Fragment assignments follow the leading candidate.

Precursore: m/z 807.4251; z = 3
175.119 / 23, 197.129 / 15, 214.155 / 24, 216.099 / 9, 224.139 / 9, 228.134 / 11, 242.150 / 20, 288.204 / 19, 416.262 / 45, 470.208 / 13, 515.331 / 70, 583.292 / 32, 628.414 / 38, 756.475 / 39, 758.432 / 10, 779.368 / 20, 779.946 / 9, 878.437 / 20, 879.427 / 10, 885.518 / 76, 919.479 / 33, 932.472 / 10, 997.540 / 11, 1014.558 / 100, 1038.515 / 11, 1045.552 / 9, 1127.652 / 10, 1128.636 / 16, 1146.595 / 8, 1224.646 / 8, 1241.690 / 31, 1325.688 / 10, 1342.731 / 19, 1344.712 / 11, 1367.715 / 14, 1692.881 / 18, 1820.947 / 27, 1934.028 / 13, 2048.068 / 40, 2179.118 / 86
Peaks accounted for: -
Best match: not identified

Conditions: Organism(s): Danio rerio. Sample details: material: regenerating mandible tissue. The proteins were cleaved with trypsin. The peptides were measured on Q Exactive HF. Multiply charged fragments may be listed at their singly charged m/z, since the data were charge-deconvoluted.